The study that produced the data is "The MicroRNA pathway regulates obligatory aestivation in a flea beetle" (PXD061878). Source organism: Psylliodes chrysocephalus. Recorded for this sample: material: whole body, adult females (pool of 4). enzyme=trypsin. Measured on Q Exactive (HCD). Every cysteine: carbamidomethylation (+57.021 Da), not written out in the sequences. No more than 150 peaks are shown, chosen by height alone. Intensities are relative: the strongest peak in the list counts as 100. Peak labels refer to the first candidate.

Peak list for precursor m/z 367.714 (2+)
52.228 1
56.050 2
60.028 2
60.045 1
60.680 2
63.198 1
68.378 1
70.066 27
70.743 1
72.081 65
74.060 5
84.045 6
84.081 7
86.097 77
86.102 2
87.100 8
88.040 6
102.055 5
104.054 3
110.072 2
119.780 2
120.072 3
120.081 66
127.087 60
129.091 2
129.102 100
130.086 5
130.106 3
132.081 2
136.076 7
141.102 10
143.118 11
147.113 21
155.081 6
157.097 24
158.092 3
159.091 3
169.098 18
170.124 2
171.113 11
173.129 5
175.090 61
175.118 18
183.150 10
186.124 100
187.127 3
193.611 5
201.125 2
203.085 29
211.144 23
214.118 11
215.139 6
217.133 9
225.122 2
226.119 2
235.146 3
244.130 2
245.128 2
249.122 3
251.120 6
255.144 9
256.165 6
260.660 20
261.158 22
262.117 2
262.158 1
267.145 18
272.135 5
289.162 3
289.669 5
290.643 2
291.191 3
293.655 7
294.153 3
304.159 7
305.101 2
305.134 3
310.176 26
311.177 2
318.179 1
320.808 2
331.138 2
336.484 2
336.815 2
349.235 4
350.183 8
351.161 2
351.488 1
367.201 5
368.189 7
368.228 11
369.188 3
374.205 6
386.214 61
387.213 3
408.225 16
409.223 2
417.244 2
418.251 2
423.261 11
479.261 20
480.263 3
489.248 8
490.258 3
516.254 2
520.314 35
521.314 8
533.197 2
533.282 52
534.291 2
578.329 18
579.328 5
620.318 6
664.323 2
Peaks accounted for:
| m/z | ion |
|---|---|
| 129.102 | a2 |
| 120.081 | imm(F) |
| 72.081 | imm(V) |
| 157.097 | b2 |
| 261.158 | y2 |
| 147.113 | y1 |
| 479.261 | y4 |
| 578.329 | y5 |
| 408.225 | y3 |
| 84.081 | imm(K-NH3) |
| 256.165 | b3 |
| 130.086 | y1-NH3 |
| 289.669 | y5++ |
| 579.328 | y5 13C |
| 480.263 | y4 13C |
| 130.106 | a2 13C |
| 244.130 | y2-NH3 |
| 262.158 | y2 13C |
| 318.179 | internal VAF |
Leading candidate: GVVAFNK
Estimated probability: 0.98
Alternative assignments: none in contention
Modified residues: none | Elemental formula: C34H55N9O9 | Explained intensity: 29% | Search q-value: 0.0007 | Neutral mass: 733.413 Da